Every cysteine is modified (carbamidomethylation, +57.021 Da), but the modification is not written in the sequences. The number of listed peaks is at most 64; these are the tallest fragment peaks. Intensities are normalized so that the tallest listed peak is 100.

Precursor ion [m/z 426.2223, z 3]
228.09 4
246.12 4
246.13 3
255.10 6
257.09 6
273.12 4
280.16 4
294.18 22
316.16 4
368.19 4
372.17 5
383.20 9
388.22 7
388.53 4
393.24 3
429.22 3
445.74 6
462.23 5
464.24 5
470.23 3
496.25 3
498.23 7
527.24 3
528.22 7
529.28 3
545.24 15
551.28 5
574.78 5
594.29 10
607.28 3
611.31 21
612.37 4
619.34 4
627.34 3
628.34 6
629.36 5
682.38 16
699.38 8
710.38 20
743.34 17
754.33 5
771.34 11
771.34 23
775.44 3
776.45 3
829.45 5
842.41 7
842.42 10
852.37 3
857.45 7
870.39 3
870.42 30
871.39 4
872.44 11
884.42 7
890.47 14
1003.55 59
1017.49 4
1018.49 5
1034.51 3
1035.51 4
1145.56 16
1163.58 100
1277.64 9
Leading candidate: ICLDRPEVFK
Reliability: secure
Modifications: only the fixed ones; Mass error: -15.2 ppm; Matched intensity: 45%; Bond coverage: 7 of 9
Fragment assignments: a(2) = 246.13, y(2) = 294.18, y(6)(2+) = 388.22, y(9)(3+) = 388.53, y(3) = 393.24, y(7)(2+) = 445.74, int(DRPE) = 498.23, int(CLDR) = 545.24, y(5) = 619.34, y(6) = 775.44, y(7)-18 = 872.44, b(7) = 884.42, y(7) = 890.47, y(8) = 1003.55, y(9)-18 = 1145.56, y(9) = 1163.58

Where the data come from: The digest was prepared with trypsin.